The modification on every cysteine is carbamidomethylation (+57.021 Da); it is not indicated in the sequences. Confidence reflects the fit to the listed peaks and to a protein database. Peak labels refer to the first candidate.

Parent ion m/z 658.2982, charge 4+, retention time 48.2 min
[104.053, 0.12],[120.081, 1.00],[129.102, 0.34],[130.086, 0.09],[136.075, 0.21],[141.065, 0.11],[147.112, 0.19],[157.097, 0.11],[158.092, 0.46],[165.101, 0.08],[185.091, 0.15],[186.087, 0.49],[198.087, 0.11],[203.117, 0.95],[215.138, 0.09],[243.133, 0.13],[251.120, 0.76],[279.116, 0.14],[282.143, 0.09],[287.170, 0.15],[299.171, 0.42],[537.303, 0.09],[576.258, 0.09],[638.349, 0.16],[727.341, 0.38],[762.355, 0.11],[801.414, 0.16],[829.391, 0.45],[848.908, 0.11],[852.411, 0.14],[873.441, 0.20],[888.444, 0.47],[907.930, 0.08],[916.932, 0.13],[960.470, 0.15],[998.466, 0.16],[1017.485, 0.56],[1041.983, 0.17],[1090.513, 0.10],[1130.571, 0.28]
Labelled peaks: y1 147.11; y5 576.26; y14^2 852.41; y15^2 916.93; y16^2 998.47; y17^2 1041.98; y18^2 1090.51; y18^3 727.34; b2 279.12; y1-H2O 129.10; y1-NH3 130.09; y15-H2O^2 907.93; a2 251.12; imm(M) 104.05; imm(F) 120.08; imm(Y) 136.08
First choice: FMGDPSYEYEHTELQKVNEGEK
How sure: 0.90
Modifications: none | Formula: C115H168N28O41S | Calculated mass: 2629.1642 Da | Precursor error: -0.2 ppm | Matched intensity: 40% | From protein: Radial spoke head protein 9 homolog (RSPH9, Q9H1X1) | Protein positions: 103-124 | Taxon: Homo sapiens | Measured neutral mass: 2629.164 Da | Residues the ladder does not order: F1-M2, G3-D4, Y9-V17, N18-E21

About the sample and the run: The specimen is from Homo sapiens. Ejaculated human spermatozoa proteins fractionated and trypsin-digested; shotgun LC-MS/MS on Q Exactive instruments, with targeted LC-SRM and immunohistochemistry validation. Sample conditions: material: ejaculated spermatozoa. Peptides were produced with trypsin as the protease. Which fragmentation method? HCD.